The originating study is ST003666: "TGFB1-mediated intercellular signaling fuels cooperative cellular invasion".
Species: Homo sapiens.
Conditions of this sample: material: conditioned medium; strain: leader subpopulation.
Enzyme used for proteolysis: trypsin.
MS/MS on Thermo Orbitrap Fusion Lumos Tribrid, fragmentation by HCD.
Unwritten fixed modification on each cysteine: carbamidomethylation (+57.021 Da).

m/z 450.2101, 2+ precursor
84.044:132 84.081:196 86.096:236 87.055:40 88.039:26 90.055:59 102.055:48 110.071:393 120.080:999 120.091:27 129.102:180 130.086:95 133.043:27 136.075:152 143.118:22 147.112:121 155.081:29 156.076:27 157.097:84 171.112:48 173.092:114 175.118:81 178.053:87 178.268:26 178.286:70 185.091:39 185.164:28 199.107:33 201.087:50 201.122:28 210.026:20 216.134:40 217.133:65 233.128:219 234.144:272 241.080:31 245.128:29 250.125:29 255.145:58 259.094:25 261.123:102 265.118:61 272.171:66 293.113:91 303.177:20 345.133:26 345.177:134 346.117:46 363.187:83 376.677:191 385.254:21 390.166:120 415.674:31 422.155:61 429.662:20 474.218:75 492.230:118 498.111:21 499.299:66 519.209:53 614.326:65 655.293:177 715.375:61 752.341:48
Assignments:
y1 +K	147.11
y2 +S	234.14
y3 +E	363.19
y4 +E	492.23
y5 +Y	655.29
y6 +P	752.34
y6++	376.68
b2 +FP	245.13
y1-H2O	129.10
y1-NH3	130.09
y2-H2O	216.13
y3-H2O	345.18
y4-H2O	474.22
a2	217.13
internal-PY-CO	233.13
internal-EE-H2O	241.08
internal-EE	259.09
internal-PY	261.12
internal-YE-CO	265.12
internal-YE	293.11
internal-PYE	390.17
internal-YEE	422.16
internal-PYEE	519.21
imm. E-H2O	84.04
imm. K-NH3	84.08
imm. E	102.06
imm. F	120.08
imm. Y	136.08
Assignment: FPYEESK - 99%
Calculated mass: 898.4072 Da
Error: -1.8 ppm
Matched intensity: 65%
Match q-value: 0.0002
Neutral mass: 898.406 Da
Termini: one end was not made by the enzyme
Order not fixed by the main ion series: none